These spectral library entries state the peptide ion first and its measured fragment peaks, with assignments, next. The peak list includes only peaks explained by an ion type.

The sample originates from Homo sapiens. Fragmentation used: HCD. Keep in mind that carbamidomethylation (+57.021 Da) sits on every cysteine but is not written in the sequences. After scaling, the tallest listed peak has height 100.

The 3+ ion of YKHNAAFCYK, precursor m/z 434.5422
110.072 36 imm. H
120.081 40 imm. F
129.102 37 y1-H2O
130.087 9 y1-NH3
133.043 8 imm. C(cam)
136.076 100 imm. Y
147.113 14 y1
252.109 6 internal HN
272.137 7 b4^2
292.165 6 b2
299.141 7 b5-NH3^2
307.656 10 b5^2
310.176 18 y2
470.207 26 y3
505.727 11 y8^2
569.776 6 y9^2
570.279 7 y9^2 13C
617.275 34 y4
688.313 21 y5
873.393 6 y7
Confidence in the match: 0.99

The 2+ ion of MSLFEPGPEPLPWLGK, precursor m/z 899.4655
147.112 5 y1
201.069 6 b2-H2O
201.123 5 internal SL
204.134 11 y2
219.079 7 b2
227.101 6 internal EP
233.165 8 internal LF-CO
261.159 11 internal LF
277.118 20 internal FE
314.152 26 b3-H2O
317.216 8 y3
332.163 16 b3
348.191 8 internal SLF
381.175 15 internal EPGP
451.236 9 a4
477.235 8 internal SLFE
479.233 6 b4
591.316 9 internal PGPEPL
595.830 24 y11^2
600.348 33 y5
608.271 4 b5
810.486 21 y7
1036.582 9 y9
1172.634 5 y11-H2O
1190.655 100 y11
1198.567 5 b11
1301.680 5 y12-H2O
Confidence in the match: 0.99